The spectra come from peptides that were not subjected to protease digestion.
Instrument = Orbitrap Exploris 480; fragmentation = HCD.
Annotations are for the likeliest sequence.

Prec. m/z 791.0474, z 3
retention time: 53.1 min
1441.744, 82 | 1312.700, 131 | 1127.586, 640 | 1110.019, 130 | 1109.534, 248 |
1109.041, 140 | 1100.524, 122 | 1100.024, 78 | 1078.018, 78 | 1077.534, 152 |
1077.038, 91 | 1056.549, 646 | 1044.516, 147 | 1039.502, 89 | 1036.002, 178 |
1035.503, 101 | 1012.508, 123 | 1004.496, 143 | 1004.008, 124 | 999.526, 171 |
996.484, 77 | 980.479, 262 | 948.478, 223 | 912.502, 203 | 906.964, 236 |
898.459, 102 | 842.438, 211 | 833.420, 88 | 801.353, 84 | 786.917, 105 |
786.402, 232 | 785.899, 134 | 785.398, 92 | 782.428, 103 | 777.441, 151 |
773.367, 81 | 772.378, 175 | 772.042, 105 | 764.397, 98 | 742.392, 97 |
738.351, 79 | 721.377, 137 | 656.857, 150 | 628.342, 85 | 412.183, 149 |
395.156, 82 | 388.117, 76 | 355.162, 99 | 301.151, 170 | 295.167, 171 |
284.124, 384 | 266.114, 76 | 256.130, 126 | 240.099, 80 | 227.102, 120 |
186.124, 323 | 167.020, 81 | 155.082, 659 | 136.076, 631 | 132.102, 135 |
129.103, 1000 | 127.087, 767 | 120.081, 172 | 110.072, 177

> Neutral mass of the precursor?
2370.120 Da, found by subtracting 1.00728 from the m/z and multiplying the difference by 3.

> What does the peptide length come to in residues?
Peptide length = 21 residues.

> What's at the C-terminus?
Residue: leucine or isoleucine (L/I).

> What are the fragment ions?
[(132.102, "y1"), (295.167, "y2"), (742.392, "y5"), (912.502, "y7"), (999.526, "y8"), (1056.549, "y9"), (1127.586, "y10"), (628.342, "y11++"), (1312.700, "y12"), (656.857, "y12++"), (1441.744, "y13"), (721.377, "y13++"), (785.899, "y14++"), (842.438, "y15++"), (906.964, "y16++"), (980.479, "y17++"), (1044.516, "y18++"), (1109.041, "y19++"), (772.042, "y20+++"), (155.082, "b2"), (284.124, "b3"), (412.183, "b4"), (801.353, "b7"), (898.459, "y16-NH3++"), (948.478, "y17-CH4SO++"), (1012.508, "y18-CH4SO++"), (1035.503, "y18-H2O++"), (1036.002, "y18-NH3++"), (1077.038, "y19-CH4SO++"), (1100.024, "y19-H2O++"), (1100.524, "y19-NH3++"), (266.114, "b3-H2O"), (395.156, "b4-NH3"), (127.087, "a2"), (256.130, "a3"), (186.124, "int GK"), (227.102, "int PE"), (355.162, "int PEQ"), (136.076, "imm Y"), (772.378, "y20+++ M+1"), (786.402, "y14++ M+1"), (1077.534, "y19-CH4SO++ M+1"), (1109.534, "y19++ M+1")]

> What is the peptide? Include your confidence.
1. GPEQM[Oxidation]ELEEGKAGSGLRQYYL, probability 99%